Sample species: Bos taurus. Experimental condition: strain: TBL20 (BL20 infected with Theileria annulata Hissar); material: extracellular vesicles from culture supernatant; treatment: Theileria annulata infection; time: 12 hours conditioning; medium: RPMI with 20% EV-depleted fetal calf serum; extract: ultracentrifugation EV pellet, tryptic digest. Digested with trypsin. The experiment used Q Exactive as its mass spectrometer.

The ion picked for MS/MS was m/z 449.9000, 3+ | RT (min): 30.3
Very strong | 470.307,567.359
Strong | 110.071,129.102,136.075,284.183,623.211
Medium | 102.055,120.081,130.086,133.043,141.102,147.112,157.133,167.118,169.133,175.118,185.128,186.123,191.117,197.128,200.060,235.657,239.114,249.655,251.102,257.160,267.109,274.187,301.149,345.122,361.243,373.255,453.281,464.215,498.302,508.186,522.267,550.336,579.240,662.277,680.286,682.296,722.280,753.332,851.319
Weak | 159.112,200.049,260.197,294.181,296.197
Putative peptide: (+57.02)-KDYDTTPPVVR (85%)
Chemical formula: C59H94N16O20 | Monoisotopic mass: 1346.6830 Da | Matched intensity: 54% | Cleavages seen: 10 of 10 | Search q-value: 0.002 | Neutral mass: 1346.678 Da | Stretches of unproven order: none
Peak annotations:
  470.307 y4
  567.359 y5
  284.183 y5++
  136.075 imm. Y
  175.118 y1
  235.657 y4++
  662.277 b5-H2O
  197.128 PV internal
  301.149 b2
  186.123 b1
  453.281 y4-NH3
  550.336 y5-NH3
  373.255 y3
  579.240 b4
  464.215 b3
  257.160 y2-NH3
  169.133 PV-CO internal
  680.286 b5
  274.187 y2
  296.197 PVV internal
  294.181 PPV internal